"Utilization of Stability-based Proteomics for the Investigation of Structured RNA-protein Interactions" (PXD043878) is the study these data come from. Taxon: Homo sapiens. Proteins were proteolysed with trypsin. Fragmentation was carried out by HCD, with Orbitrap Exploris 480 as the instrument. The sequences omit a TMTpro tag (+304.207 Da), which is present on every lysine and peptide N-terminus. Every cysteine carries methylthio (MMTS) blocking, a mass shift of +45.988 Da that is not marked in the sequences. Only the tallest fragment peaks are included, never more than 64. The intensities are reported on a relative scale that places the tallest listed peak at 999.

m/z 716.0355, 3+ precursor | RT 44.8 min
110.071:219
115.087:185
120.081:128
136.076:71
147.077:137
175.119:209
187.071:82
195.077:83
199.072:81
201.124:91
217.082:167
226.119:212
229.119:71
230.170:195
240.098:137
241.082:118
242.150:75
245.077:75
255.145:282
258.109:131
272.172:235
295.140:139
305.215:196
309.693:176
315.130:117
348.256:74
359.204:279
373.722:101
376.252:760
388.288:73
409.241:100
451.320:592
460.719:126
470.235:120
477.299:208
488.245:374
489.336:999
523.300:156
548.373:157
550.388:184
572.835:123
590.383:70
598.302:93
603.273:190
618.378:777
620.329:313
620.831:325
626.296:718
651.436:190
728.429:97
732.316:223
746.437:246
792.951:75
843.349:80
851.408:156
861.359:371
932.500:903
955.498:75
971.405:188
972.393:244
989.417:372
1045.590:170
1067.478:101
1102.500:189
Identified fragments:
| m/z | ion |
|---|---|
| 451.32 | y1 |
| 550.39 | y2 |
| 651.44 | y3 |
| 376.25 | b1 |
| 477.30 | b2 |
| 626.30 | b3 |
| 851.41 | b5 |
| 1067.48 | b7 |
| 348.26 | a1 |
| 598.30 | a3 |
| 305.22 | tag ion |
Candidate peptides:
* ATCPQSELDAETVK, probability 0.99
PTMs: only the fixed ones
Mass error: -4.5 ppm
Share of listed intensity explained: 23%
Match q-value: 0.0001
Protein: Developmentally-regulated GTP-binding protein 1 (DRG1, Q9Y295)
Location: 193-206
Peptide ends: one end was not made by the enzyme
Order not shown by the fragments: P4-Q5, S6-E7, L8-E11